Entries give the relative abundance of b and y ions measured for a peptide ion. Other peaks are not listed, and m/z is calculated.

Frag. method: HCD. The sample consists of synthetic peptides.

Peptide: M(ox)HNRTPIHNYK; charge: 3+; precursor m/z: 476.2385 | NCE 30
147.113 63 y1+
278.126 18 b4++
285.102 13 b2+
310.176 40 y2+
328.650 20 b5++
424.219 25 y3+
502.248 20 b8++
559.270 45 b9++
561.278 48 y4+
571.807 100 y9++
640.336 50 y10++
771.415 16 y6+
866.430 48 b7+

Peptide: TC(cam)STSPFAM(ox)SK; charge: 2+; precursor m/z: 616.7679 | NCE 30
147.113 25 y1+
234.145 7 y2+
262.086 76 b2+
348.673 10 y6++
349.118 18 b3+
381.180 24 y3+
452.217 15 y4+
566.244 18 y10++
599.286 22 y5+
696.339 80 y6+
783.371 42 y7+
884.418 37 y8+
971.450 100 y9+

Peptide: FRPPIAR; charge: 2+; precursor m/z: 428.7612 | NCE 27
175.119 45 y1+
277.176 27 y5++
304.177 39 b2+
355.227 4 y6++
456.293 5 y4+
553.346 100 y5+
611.366 8 b5+
682.404 18 b6+

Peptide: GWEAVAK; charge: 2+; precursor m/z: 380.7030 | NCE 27
147.113 15 y1+
218.150 40 y2+
244.108 53 b2+
317.218 12 y3+
352.192 3 y6++
373.151 3 b3+
388.255 27 y4+
444.188 1 b4+
517.298 100 y5+
703.377 1 y6+

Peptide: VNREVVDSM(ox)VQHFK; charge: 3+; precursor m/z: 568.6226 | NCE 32
147.113 87 y1+
294.181 23 y2+
431.240 45 y3+
446.721 22 y7++
499.262 21 b4+
559.299 74 y4+
598.331 85 b5+
658.367 53 y5+
697.399 16 b6+
812.426 100 b7+
899.458 21 b8+
1007.461 25 y8+
1046.494 20 b9+

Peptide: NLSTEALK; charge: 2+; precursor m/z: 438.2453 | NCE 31
147.113 22 y1+
228.134 20 b2+
260.197 16 y2+
315.166 2 b3+
331.234 15 y3+
460.277 9 y4+
561.324 23 y5+
648.356 100 y6+
761.440 8 y7+

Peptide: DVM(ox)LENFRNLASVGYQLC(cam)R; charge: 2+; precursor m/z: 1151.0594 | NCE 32
175.119 37 y1+
215.103 7 b2+
335.150 7 y2+
362.138 17 b3+
448.234 7 y3+
576.292 7 y4+
604.265 6 b5+
718.875 16 y12++
739.356 6 y5+
792.409 19 y13++
796.377 28 y6+
849.431 100 y14++
895.445 8 y7+
913.952 8 y15++
970.494 30 y16++
982.477 31 y8+
1053.515 34 y9+
1093.546 96 y18++
1166.599 23 y10+
1280.642 43 y11+
1505.742 7 b13+

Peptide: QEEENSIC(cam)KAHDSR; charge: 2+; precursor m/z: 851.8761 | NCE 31
175.119 6 y1+
258.108 9 b2+
262.151 100 y2+
377.178 19 y3+
387.151 8 b3+
437.203 2 y7++
493.745 2 y8++
514.237 33 y4+
516.194 5 b4+
537.261 4 y9++
585.274 35 y5+
594.283 10 y10++
630.237 3 b5+
658.804 10 y11++
713.369 19 y6+
717.269 3 b6+
723.326 27 y12++
764.820 1 b13++
787.847 12 y13++
830.353 3 b7+
873.400 51 y7+
986.484 18 y8+
1073.516 21 y9+
1118.478 2 b9+
1187.559 20 y10+
1189.515 5 b10+
1316.601 10 y11+
1326.574 3 b11+
1441.601 16 b12+
1445.644 12 y12+

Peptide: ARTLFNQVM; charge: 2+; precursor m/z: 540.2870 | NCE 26
150.058 34 y1+
228.146 2 b2+
249.127 21 y2+
352.198 13 b6++
416.227 50 b7++
442.277 9 b4+
465.761 21 b8++
491.228 3 y4+
589.346 20 b5+
703.389 15 b6+
831.447 100 b7+
930.516 30 b8+

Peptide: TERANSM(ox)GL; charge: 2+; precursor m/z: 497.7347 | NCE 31
132.102 49 y1+
189.123 95 y2+
231.098 9 b2+
286.643 3 b5++
330.159 16 b6++
336.159 16 y3+
387.199 16 b3+
403.677 5 b7++
423.191 10 y4+
432.187 4 b8++
458.236 12 b4+
572.279 72 b5+
659.311 100 b6+
764.372 15 y7+
806.346 87 b7+
863.368 66 b8+
893.415 4 y8+

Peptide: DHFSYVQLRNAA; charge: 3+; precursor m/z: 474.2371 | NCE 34
161.092 11 y2+
216.122 14 y4++
253.093 69 b2+
400.162 41 b3+
431.236 25 y4+
487.194 38 b4+
544.320 100 y5+
650.257 28 b5+
672.379 95 y6+
749.325 10 b6+

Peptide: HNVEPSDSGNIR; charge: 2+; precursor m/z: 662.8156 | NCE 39
175.119 22 y1+
252.109 81 b2+
351.178 19 b3+
480.220 18 b4+
546.299 64 y5+
845.411 100 y8+
974.454 23 y9+
1073.522 37 y10+
1187.565 35 y11+